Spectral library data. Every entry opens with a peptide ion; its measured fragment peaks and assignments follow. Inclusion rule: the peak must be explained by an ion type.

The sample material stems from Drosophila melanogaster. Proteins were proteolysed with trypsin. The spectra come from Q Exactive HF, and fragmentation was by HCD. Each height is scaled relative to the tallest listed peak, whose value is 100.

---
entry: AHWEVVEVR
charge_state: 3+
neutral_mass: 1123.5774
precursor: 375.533
mz_values: [84.05, 102.06, 110.07, 158.09, 175.12, 201.12, 209.10, 229.12, 274.19, 316.13, 385.22, 395.18, 403.23, 496.23, 502.30, 524.23, 595.30, 623.29]
intensity_values: [10, 8, 7, 11, 39, 13, 50, 8, 64, 6, 17, 31, 100, 10, 48, 63, 9, 31]
assignment: ["immonium E-H2O", "immonium E", "immonium H", "y1-NH3", "y1", "int. EV-CO", "b2", "int. EV", "y2", "int. WE", "y3-H2O", "b3", "y3", "a4", "y4", "b4", "a5", "b5"]
Confidence in the match: 0.99

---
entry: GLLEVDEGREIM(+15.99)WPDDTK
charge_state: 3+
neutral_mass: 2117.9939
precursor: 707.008
mz_values: [147.11, 171.11, 215.14, 243.13, 248.16, 284.20, 363.19, 413.24, 575.27, 682.33, 746.85, 761.35, 772.36, 804.36, 821.89, 845.38, 853.89, 886.42, 909.41, 918.42, 974.95]
intensity_values: [20, 40, 27, 54, 64, 40, 22, 29, 92, 27, 33, 41, 41, 64, 36, 22, 99, 42, 24, 100, 34]
assignment: ["y1", "b2", "int. LE-CO", "int. LE", "y2", "b3", "y3", "b4", "y5", "y11^2+", "y12^2+", "y6", "y13-CH4SO^2+", "y13^2+", "y14-CH4SO^2+", "y14-NH3^2+", "y14^2+", "y15-CH4SO^2+", "y15-H2O^2+", "y15^2+", "y16^2+"]
Confidence in the match: 0.99

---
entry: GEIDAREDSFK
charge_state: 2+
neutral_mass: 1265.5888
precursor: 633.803
mz_values: [120.08, 129.10, 130.09, 147.11, 159.08, 187.07, 294.18, 381.21, 426.71, 540.77, 781.38, 852.42, 886.39, 967.45, 973.42, 1080.52, 1092.50, 1120.49]
intensity_values: [78, 85, 52, 100, 35, 34, 39, 64, 45, 44, 34, 38, 78, 53, 79, 35, 46, 55]
assignment: ["immonium F", "y1-H2O", "y1-NH3", "y1", "a2", "b2", "y2", "y3", "y7^2+", "y9^2+", "y6", "y7", "b8", "y8", "b9", "y9", "a10", "b10"]
Confidence in the match: 0.99

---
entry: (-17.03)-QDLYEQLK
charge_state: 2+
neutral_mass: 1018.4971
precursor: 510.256
mz_values: [86.10, 130.09, 136.08, 147.11, 260.20, 371.23, 421.17, 499.29, 517.30, 680.37]
intensity_values: [100, 17, 94, 25, 26, 24, 27, 24, 75, 61]
assignment: ["immonium L/I", "y1-NH3", "immonium Y", "y1", "y2", "y3-NH3", "int. YEQ", "y4-H2O", "y4", "y5"]
Confidence in the match: 0.99

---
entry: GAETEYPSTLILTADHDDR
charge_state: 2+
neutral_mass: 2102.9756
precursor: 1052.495
mz_values: [258.11, 290.15, 359.15, 399.23, 470.19, 488.20, 512.31, 542.23, 633.26, 651.26, 657.26, 727.37, 728.30, 808.90, 829.34, 942.43, 1055.51, 1168.60, 1269.65, 1356.67, 1435.73, 1436.70, 1453.73, 1616.80, 1745.82]
intensity_values: [4, 8, 3, 4, 11, 10, 3, 18, 9, 5, 3, 8, 5, 6, 11, 17, 16, 9, 6, 6, 6, 8, 100, 16, 4]
assignment: ["b3", "y2", "b4", "int. PSTL", "b5-H2O", "b5", "int. PSTLI", "y4", "b6-H2O", "b6", "y5", "y13^2+", "y6", "y14^2+", "y7", "y8", "y9", "y10", "y11", "y12", "y13-H2O", "y13-NH3", "y13", "y14", "y15"]
Confidence in the match: 0.99